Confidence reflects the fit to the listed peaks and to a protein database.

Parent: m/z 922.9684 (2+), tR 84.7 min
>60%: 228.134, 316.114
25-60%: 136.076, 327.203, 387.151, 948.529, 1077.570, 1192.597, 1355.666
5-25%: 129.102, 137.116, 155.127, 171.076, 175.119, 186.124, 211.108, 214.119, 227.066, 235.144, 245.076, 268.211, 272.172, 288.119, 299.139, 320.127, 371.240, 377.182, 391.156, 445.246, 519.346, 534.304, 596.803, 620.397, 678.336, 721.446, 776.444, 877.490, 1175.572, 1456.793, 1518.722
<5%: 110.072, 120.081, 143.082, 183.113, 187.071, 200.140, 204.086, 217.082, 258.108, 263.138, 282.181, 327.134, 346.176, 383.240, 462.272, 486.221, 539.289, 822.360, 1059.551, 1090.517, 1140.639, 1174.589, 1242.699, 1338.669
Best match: INVYYN(+0.98)EATGGKYVPR
P(correct): 99%
Not ruled out: none
Mods: deamidation on N6 | Elemental formula: C84H125N21O26 | Error: +6.4 ppm | Taxon: Homo sapiens | Precursor neutral mass: 1843.922 Da
Annotation: imm Y (136.08), y1 (175.12), int. GK (186.12), a2 (200.14), b2-NH3 (211.11), int. NV (214.12), int. N(+0.98)E-CO (217.08), int. N(+0.98)E-H2O (227.07), b2 (228.13), int. VY-CO (235.14), int. N(+0.98)E (245.08), int. VY (263.14), y2 (272.17), int. YY-CO (299.14), int. N(+0.98)EA (316.11), int. YY (327.13), b3 (327.20), y3 (371.24), int. NVY (377.18), y4 (534.30), y10^2 (539.29), y11^2 (596.80), y12^2 (678.34), y7 (776.44), y8 (877.49), y9 (948.53), y10-H2O (1059.55), y10 (1077.57), y11-H2O (1174.59), y11-NH3 (1175.57), y11 (1192.60), y12 (1355.67), y13 (1518.72)

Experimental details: The biological source of the sample is Homo sapiens. Recorded for this sample: material: breast tumour tissue (FFPE) spiked with super-SILAC mix. The enzyme used for digestion was trypsin. Fragmentation was done with HCD.